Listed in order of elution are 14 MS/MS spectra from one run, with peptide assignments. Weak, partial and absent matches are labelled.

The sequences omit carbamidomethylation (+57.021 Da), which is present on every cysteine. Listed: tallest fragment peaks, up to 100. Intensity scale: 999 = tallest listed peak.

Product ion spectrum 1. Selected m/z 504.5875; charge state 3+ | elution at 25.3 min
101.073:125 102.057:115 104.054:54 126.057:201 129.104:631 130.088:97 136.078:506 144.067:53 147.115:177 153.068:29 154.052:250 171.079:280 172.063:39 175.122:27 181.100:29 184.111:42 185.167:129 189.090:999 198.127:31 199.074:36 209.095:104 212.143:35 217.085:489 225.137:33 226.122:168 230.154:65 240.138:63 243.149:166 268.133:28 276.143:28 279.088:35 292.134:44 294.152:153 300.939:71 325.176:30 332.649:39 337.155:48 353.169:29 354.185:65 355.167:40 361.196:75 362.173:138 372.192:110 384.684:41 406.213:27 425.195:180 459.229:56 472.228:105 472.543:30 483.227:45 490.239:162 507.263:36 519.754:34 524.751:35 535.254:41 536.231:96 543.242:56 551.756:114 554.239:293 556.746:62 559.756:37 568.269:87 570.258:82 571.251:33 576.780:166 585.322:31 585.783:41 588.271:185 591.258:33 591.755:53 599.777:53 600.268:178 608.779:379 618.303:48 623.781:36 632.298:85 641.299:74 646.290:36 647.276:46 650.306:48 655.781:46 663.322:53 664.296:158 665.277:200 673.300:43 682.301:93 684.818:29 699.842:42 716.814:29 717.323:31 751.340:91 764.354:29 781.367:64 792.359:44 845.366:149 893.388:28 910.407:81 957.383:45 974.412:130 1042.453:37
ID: QDSKKM[Oxidation]LEDCLK isolated at M+1
Match confidence: 0.25
Assigned peaks: a1 (101.073), imm E (102.057), imm M (104.054), y1-H2O (129.104), y1-NH3 (130.088), y1 (147.115), y4(2+) (268.133), y5(2+) (332.649), b4 (459.229), y4 (535.254), y5-H2O (646.290), y5-NH3 (647.276), y5 (664.296), b6-NH3 (717.323)

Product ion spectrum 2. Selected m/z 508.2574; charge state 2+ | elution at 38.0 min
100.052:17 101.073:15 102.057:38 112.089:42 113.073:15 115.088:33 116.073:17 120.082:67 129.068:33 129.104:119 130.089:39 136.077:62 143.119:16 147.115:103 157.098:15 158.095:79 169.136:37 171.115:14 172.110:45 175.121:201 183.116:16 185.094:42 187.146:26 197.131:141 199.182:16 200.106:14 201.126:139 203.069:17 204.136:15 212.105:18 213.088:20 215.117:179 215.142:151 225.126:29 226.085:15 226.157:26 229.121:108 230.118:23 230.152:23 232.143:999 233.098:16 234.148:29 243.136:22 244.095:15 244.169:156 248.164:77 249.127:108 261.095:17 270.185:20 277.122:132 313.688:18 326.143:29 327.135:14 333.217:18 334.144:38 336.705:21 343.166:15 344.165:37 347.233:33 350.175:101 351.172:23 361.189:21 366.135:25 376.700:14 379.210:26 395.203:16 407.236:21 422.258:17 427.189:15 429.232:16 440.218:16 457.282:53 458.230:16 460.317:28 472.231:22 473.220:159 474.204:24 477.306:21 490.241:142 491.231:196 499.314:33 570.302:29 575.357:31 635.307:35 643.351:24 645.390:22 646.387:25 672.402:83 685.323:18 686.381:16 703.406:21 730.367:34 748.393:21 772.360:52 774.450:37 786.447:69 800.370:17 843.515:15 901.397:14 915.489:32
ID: EISDYYPK isolated at M+1
Match confidence: 0.75
Close rivals: ELSDYYPK isolated at M+1 (0.10)
Assigned peaks for the first candidate: a1 (102.057), y1-H2O (129.104), y1-NH3 (130.089), imm Y (136.077), y1 (147.115), a2 (215.142), b2-H2O (225.126), y2-H2O (226.157), b2 (243.136), y2 (244.169), y5(2+) (343.166), y3 (407.236), b4-H2O (427.189), y4 (570.302), y5 (685.323), y6 (772.360)

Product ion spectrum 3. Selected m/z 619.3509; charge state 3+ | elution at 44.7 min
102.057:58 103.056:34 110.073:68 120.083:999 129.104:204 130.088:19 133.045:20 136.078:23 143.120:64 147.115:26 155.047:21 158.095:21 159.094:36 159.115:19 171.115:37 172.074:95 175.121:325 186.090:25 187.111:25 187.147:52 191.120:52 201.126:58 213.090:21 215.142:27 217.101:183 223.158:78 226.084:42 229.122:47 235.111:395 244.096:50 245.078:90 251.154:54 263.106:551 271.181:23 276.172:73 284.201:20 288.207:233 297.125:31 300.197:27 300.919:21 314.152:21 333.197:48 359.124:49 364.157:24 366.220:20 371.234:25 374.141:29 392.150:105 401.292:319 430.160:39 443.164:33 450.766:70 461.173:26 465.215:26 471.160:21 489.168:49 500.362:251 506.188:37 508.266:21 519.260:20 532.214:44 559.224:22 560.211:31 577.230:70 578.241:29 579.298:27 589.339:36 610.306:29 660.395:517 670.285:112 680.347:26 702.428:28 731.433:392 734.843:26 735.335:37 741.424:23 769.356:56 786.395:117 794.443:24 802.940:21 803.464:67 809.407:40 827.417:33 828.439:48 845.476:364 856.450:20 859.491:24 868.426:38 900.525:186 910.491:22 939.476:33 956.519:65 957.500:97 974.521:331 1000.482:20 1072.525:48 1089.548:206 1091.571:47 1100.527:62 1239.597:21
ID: HIQEATFKPTIEALTR isolated at M+1
Match confidence: 0.98
Assigned peaks: imm E (102.057), imm H (110.073), imm F (120.083), y1-NH3 (158.095), y1 (175.121), a2 (223.158), b2 (251.154), y2 (276.172), y8(2+) (450.766), b4 (508.266), b5 (579.298), y5 (589.339), b6 (680.347), y6 (702.428), y14-NH3(2+) (794.443), y14(2+) (802.940), y7 (803.464), b7-H2O (809.407), b7 (827.417), y15(2+) (859.491), y8 (900.525)

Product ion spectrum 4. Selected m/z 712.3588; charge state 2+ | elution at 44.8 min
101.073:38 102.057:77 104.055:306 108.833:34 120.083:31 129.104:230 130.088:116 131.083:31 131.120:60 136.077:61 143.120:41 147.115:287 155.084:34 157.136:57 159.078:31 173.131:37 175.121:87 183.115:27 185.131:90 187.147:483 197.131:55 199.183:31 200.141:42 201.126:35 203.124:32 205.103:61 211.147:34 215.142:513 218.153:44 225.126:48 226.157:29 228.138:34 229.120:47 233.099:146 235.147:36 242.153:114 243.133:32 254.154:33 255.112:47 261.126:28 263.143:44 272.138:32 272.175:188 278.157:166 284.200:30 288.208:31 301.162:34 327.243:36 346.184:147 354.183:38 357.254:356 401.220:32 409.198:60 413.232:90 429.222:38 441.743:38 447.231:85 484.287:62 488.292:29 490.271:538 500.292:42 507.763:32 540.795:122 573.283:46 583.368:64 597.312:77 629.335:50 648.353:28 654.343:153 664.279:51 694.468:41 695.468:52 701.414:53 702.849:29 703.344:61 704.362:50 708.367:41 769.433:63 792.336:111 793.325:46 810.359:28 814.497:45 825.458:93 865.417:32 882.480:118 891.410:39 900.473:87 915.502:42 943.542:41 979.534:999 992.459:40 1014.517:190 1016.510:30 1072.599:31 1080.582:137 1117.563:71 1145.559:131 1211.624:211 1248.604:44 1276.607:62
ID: DRVIVEGMNMMK isolated at M+1
Match confidence: 0.99
Assigned peaks: imm E (102.057), imm M (104.055), y1-H2O (129.104), y1-NH3 (130.088), y1 (147.115), b2-NH3 (255.112), b2 (272.138), y2 (278.157), b3-NH3 (354.183), y3 (409.198), b9(2+) (507.763), b10(2+) (573.283), b5 (583.368), y11(2+) (654.343), parent-H2O(2+) (702.849), parent-NH3(2+) (703.344), b7 (769.433), b8 (900.473), b9 (1014.517), a10 (1117.563), b10 (1145.559), a11 (1248.604), b11 (1276.607)

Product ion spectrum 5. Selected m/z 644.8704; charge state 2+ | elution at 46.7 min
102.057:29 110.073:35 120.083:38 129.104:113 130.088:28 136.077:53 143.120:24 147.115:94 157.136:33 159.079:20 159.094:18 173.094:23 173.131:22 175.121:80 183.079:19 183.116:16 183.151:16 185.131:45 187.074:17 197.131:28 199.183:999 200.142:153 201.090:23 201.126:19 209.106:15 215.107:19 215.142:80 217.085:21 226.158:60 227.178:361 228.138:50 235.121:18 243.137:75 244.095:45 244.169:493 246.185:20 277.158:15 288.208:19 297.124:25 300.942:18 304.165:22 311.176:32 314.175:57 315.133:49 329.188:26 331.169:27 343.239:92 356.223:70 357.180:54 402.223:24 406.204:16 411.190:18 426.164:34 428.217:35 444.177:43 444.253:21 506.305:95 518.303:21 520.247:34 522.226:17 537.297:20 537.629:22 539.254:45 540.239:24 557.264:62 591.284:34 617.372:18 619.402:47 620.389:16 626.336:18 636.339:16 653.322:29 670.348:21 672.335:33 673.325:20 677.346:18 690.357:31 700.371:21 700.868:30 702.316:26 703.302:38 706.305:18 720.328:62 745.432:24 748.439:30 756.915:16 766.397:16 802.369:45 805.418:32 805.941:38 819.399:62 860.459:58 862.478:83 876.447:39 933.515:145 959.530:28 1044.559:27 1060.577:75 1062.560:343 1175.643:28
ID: LIEANEIYVPK
Match confidence: 0.95
Close rivals: LIEANELYVPK (0.05)
Assigned peaks for the first candidate: imm E (102.057), y1-H2O (129.104), y1-NH3 (130.088), imm Y (136.077), y1 (147.115), internal EA-CO (173.094), internal EA-H2O (183.079), internal VP (197.131), a2 (199.183), internal EA (201.090), internal IE-CO (215.142), y2-H2O (226.158), b2 (227.178), internal IE (243.137), internal NE (244.095), y2 (244.169), internal IY (277.158), internal EAN-H2O (297.124), internal IEA (314.175), internal EAN (315.133), y3 (343.239), b3 (356.223), internal NEI (357.180), internal EIY (406.204), internal IEAN (428.217), internal EANE (444.177), y4 (506.305), internal NEIY (520.247), b6-NH3 (653.322), b6 (670.348), y6 (748.439), y7 (862.478), y8 (933.515), y9-H2O (1044.559), y9 (1062.560), y10 (1175.643)

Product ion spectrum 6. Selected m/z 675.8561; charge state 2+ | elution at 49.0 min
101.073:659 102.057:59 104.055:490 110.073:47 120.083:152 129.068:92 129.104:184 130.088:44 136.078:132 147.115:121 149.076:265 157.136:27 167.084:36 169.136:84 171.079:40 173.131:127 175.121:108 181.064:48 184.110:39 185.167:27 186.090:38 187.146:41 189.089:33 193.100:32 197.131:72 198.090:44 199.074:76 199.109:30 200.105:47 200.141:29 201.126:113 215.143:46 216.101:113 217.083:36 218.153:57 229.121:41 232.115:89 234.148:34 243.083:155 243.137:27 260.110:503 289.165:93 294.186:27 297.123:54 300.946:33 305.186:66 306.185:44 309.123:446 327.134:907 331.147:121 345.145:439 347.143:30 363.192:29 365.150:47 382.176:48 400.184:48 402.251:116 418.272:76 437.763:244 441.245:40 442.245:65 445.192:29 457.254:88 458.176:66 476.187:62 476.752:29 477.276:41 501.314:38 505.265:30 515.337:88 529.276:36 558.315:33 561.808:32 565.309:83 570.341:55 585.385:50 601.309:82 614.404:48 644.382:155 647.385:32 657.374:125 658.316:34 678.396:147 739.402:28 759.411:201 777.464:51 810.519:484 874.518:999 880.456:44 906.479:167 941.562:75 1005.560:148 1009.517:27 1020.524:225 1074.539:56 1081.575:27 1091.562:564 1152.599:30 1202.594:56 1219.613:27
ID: ESQMPVLM[Oxidation]LSAK isolated at M+1
Match confidence: 0.99
Assigned peaks: imm Q (101.073), a1 (102.057), imm M (104.055), y1-H2O (129.104), y1-NH3 (130.088), y1 (147.115), a2 (189.089), b2-H2O (199.074), y2-H2O (200.141), y2-NH3 (201.126), b2 (217.083), y2 (218.153), y3 (305.186), b3-H2O (327.134), b3 (345.145), internal SQM (347.143), y4 (418.272), y8(2+) (437.763), internal PVLM[Oxidation] (457.254), b4-H2O (458.176), b4 (476.187), y5-CH4SO (501.314), y5 (565.309), internal PVLM[Oxidation]L (570.341), internal PVLM[Oxidation]LS (657.374), y6 (678.396), y7 (777.464), y8-CH4SO (810.519), y8 (874.518), y9-CH4SO (941.562), y9 (1005.560)

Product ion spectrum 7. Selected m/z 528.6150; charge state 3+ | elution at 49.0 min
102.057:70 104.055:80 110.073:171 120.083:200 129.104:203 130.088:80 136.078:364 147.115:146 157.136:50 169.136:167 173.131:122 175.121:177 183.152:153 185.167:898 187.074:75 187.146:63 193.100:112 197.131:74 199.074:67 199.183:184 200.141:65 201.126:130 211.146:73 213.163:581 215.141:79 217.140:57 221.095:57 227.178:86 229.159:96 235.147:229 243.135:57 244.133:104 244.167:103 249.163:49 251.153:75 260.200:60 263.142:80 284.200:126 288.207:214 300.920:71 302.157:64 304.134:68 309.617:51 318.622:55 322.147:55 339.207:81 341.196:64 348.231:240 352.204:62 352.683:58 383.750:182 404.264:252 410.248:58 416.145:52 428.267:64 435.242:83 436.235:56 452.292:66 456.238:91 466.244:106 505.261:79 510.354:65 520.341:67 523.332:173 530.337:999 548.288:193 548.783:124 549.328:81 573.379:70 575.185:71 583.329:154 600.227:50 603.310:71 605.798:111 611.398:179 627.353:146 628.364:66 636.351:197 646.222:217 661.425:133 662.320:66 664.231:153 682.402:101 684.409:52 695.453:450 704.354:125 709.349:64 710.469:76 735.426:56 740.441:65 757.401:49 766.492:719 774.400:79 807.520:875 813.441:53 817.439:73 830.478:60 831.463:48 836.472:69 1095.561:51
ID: AN[Deamidated]GGDM[Oxidation]TLPVTHLLK
Match confidence: 0.98
Assigned peaks: imm M (104.055), imm H (110.073), y1-H2O (129.104), y1-NH3 (130.088), y1 (147.115), b2 (187.074), y3(2+) (187.146), y2 (260.200), y7(2+) (404.264), b5 (416.145), y8-NH3(2+) (452.292), y4 (510.354), y5 (611.398), b7-H2O (646.222), b7 (664.231), y6 (710.469), y7 (807.520)

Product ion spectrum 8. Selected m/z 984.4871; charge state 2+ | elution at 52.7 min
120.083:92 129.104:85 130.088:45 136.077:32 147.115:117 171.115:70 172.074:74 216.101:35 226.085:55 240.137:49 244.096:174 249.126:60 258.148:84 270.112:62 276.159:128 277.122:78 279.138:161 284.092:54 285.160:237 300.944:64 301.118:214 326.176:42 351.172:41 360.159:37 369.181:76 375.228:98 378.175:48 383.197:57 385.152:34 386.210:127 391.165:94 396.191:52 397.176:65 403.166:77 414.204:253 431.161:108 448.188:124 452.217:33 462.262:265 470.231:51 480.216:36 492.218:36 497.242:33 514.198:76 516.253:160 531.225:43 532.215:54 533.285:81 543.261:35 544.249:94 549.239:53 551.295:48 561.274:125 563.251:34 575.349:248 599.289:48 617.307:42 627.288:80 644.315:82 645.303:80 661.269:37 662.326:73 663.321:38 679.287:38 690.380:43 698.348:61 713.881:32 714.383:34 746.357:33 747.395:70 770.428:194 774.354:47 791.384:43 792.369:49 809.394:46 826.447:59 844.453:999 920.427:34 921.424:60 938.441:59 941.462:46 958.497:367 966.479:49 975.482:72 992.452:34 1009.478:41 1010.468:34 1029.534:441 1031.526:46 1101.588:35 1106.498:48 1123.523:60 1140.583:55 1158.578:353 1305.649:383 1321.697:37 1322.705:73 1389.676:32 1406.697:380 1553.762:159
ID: IGNEFTFEANPGDLSVEK isolated at M+1
Match confidence: 0.95
Assigned peaks: imm F (120.083), y1-H2O (129.104), y1-NH3 (130.088), y1 (147.115), b2 (171.115), internal GN (172.074), internal NE-CO (216.101), internal NE-H2O (226.085), internal NE (244.096), internal FT (249.126), y2-H2O (258.148), internal PGD (270.112), y2 (276.159), internal EF (277.122), b3 (285.160), internal GNE (301.118), y3 (375.228), internal PGDL (383.197), a4 (386.210), internal NEF (391.165), b4-H2O (396.191), b4-NH3 (397.176), b4 (414.204), internal GNEF (448.188), y4 (462.262), internal PGDLS (470.231), internal NEFT (492.218), b5-H2O (543.261), b5-NH3 (544.249), b5 (561.274), y5 (575.349), b6-H2O (644.315), b6-NH3 (645.303), b6 (662.326), y6 (690.380), y7 (747.395), b7-H2O (791.384), b7-NH3 (792.369), b7 (809.394), y8-H2O (826.447), y8 (844.453), b8-H2O (920.427), b8-H2O isotope (921.424), b8 (938.441), y9-NH3 (941.462), y9 (958.497), parent-NH3(2+) (975.482), b9-NH3 (992.452), b9 (1009.478), y10 (1029.534), b10-NH3 (1106.498), b10 (1123.523), y11 (1158.578), y12 (1305.649), y13-NH3 (1389.676), y13 (1406.697), y14 (1553.762)

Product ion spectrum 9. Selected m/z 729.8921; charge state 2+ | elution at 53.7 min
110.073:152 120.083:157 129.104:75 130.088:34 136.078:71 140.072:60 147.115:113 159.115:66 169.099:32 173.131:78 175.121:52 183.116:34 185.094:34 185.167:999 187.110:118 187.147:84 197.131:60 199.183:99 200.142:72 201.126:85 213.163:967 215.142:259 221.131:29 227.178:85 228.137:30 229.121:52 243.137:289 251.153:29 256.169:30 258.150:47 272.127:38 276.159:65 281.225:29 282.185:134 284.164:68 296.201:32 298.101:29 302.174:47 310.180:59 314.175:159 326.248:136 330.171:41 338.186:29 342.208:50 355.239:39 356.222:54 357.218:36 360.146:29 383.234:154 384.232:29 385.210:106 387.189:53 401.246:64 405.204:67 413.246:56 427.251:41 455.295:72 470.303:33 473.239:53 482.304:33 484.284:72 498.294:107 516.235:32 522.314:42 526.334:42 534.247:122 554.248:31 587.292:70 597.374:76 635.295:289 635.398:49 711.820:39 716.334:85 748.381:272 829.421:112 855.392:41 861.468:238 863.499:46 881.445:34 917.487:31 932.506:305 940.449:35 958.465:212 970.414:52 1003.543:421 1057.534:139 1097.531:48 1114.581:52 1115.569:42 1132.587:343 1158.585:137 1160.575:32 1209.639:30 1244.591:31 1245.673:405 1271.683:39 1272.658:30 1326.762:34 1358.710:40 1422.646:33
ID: VSLTVEIENYYK isolated at M+1
Match confidence: 0.99
Assigned peaks: y1-H2O (129.104), y1-NH3 (130.088), imm Y (136.078), y1 (147.115), a2 (159.115), b2-H2O (169.099), b2 (187.110), b3-H2O (282.185), y2 (310.180), b4-H2O (383.234), b4 (401.246), b5-H2O (482.304), y4 (587.292), y5 (716.334), y6 (829.421), y7-H2O (940.449), y7 (958.465), y8 (1057.534), y9 (1158.585), y11 (1358.710)

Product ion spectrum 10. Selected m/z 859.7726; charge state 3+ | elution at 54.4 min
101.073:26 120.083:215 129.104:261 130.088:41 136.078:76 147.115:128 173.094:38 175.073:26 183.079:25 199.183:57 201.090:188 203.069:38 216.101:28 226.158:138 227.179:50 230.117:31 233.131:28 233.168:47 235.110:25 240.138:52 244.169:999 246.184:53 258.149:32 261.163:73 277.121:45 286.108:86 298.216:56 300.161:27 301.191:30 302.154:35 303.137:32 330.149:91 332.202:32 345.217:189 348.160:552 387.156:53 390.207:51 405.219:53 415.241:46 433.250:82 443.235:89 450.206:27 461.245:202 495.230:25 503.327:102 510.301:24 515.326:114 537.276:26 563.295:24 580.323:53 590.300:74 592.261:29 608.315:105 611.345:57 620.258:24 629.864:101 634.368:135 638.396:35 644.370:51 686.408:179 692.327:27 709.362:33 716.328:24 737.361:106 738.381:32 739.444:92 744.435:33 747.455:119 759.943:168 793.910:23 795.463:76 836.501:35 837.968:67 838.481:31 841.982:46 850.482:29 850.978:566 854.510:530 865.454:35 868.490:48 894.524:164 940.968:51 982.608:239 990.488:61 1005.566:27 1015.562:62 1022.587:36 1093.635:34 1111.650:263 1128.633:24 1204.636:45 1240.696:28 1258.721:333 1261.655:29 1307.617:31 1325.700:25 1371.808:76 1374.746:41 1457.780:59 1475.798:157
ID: DSTTNTIKEPYSDTQFLMGTVVK isolated at M+2
Match confidence: 0.90
Assigned peaks: imm Q (101.073), imm F (120.083), y1-H2O (129.104), y1-NH3 (130.088), imm Y (136.078), y1 (147.115), a2 (175.073), b2 (203.069), y2 (246.184), b3-H2O (286.108), b4-H2O (387.156), y5 (503.327), a6 (592.261), b6 (620.258), y6 (634.368), y7 (747.455), y8 (894.524), b9 (990.488), y9-NH3 (1005.566), y9 (1022.587), y12 (1325.700)

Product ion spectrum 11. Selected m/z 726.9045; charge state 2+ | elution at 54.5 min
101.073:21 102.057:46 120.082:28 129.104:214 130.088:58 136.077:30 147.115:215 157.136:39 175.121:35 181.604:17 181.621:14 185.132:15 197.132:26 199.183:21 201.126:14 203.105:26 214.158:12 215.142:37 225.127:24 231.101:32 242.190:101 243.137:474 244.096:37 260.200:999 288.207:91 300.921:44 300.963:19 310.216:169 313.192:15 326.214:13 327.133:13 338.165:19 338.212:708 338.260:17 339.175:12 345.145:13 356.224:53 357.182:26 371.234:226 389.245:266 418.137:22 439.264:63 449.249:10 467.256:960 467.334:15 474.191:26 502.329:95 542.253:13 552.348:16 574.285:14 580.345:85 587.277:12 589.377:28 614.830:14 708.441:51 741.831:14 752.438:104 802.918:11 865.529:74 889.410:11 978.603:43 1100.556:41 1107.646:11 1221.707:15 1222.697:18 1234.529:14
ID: TENELIYTSLIR isolated at M+1
Match confidence: 0.90
Assigned peaks: imm E (102.057), imm Y (136.077), y1 (175.121), a2 (203.105), b2 (231.101), y2 (288.207), b3-H2O (327.133), b3 (345.145), b4 (474.191), b5 (587.277), y5 (589.377), y6 (752.438), y7 (865.529), y8 (978.603), y9 (1107.646), y10 (1221.707)

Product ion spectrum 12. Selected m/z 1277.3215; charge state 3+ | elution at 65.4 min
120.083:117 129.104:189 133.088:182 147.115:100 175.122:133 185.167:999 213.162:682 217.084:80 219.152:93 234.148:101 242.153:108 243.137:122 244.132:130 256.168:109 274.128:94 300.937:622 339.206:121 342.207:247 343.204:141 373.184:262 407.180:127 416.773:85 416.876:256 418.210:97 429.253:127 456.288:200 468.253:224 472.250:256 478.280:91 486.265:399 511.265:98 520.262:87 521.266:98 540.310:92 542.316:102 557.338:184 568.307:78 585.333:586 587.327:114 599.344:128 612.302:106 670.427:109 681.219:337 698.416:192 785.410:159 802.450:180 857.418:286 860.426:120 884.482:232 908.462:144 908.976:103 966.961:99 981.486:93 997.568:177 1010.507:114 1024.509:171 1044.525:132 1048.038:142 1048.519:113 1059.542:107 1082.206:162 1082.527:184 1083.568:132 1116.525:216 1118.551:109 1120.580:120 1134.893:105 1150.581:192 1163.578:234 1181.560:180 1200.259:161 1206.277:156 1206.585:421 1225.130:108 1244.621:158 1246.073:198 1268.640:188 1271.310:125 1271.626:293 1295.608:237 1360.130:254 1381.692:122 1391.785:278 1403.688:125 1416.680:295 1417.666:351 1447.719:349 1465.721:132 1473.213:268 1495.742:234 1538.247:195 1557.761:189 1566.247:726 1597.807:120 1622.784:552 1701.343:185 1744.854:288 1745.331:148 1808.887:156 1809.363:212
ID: VIESGVLGEILEVEMHYDYFRPEVPESVTNYSK isolated at M+1
Match confidence: 0.99
Assigned peaks: imm F (120.083), y1-H2O (129.104), y1 (147.115), a2 (185.167), b2 (213.162), y2 (234.148), internal SGV (244.132), b3 (342.207), b5-H2O (468.253), b5 (486.265), y4 (511.265), a6 (557.338), b6 (585.333), y5 (612.302), b7 (698.416), b9 (884.482), y15(2+) (908.462), b10 (997.568), y9 (1024.509), y19(2+) (1181.560), y20(2+) (1246.073), parent-NH3(3+) (1271.310), y21(2+) (1295.608), y22(2+) (1360.130), y23(2+) (1416.680), y24(2+) (1473.213), y26-NH3(2+) (1557.761), y26(2+) (1566.247), y27(2+) (1622.784), y31(2+) (1808.887)

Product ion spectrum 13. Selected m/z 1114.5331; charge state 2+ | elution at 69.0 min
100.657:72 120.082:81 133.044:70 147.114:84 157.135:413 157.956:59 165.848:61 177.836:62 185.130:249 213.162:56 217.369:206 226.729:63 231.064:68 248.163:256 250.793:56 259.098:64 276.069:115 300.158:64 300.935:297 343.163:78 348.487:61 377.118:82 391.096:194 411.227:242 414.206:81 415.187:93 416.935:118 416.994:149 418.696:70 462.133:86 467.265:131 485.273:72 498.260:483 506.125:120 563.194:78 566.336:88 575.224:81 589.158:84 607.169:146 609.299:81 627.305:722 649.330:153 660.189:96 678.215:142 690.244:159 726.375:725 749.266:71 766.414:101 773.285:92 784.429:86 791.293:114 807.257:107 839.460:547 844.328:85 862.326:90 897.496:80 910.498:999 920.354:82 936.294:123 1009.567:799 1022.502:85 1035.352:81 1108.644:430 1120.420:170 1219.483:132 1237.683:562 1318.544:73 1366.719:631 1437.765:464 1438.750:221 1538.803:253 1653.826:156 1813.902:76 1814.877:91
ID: AIN[Deamidated]DCDTAEEVVALVESYTK
Match confidence: 0.99
Assigned peaks: imm C(cam) (133.044), y1 (147.114), a2 (157.135), b2 (185.130), internal LV (213.162), internal N[Deamidated]D (231.064), y2 (248.163), internal DC (276.069), b3 (300.158), internal CDT (377.118), internal N[Deamidated]DC (391.096), y3 (411.227), b4 (415.187), y4 (498.260), internal N[Deamidated]DCD (506.125), b5 (575.224), y5-H2O (609.299), y5 (627.305), b6 (690.244), y6 (726.375), b7-H2O (773.285), b7 (791.293), y7 (839.460), b8-H2O (844.328), b8 (862.326), y8 (910.498), y9 (1009.567), y10 (1108.644), b10 (1120.420), b11 (1219.483), y11 (1237.683), b12 (1318.544), y12 (1366.719), y13 (1437.765), y14 (1538.803), y15 (1653.826)

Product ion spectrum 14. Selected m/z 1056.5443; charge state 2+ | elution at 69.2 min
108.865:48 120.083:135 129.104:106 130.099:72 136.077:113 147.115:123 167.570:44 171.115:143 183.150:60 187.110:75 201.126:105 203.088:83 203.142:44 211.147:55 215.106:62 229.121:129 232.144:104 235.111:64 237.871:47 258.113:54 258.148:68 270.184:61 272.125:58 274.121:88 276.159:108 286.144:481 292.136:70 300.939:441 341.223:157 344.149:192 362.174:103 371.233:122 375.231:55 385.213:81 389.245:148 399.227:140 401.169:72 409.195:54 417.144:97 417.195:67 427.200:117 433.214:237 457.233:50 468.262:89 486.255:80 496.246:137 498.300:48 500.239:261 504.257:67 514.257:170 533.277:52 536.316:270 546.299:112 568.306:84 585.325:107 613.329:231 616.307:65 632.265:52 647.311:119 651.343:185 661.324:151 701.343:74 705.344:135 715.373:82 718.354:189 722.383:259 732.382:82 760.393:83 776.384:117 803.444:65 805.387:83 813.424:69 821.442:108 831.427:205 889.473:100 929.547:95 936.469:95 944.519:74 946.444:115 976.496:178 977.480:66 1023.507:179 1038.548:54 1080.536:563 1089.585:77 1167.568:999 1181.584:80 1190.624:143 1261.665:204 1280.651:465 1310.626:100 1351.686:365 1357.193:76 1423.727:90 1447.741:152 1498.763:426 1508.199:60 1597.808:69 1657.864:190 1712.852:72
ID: GLDIDVFAISGSDVADFLEK isolated at M+1
Match confidence: 0.99
Assigned peaks: imm F (120.083), y1-H2O (129.104), y1 (147.115), b2 (171.115), internal DV-CO (187.110), internal IS (201.126), internal DV (215.106), internal LD (229.121), a3 (258.148), y2 (276.159), b3 (286.144), internal DID (344.149), internal DVF (362.174), y3-H2O (371.233), y3 (389.245), b4 (399.227), internal DVAD (401.169), internal DVFA (433.214), internal LDID (457.233), b5-H2O (496.246), b5 (514.257), y4 (536.316), b6 (613.329), y5 (651.343), y6-NH3 (705.344), y6 (722.383), b7 (760.393), y7-H2O (803.444), b8-H2O (813.424), y7 (821.442), b8 (831.427), y8 (936.469), b9 (944.519), y9 (1023.507), y10 (1080.536), y11 (1167.568), y12 (1280.651), y13 (1351.686), y14 (1498.763), y15 (1597.808), y16 (1712.852)

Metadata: The sample: material: bacterial cells; medium: meat simulation medium; time: exponential growth phase. Proteins were digested with trypsin. Fragmentation was carried out by HCD, with Q Exactive HF-X as the instrument.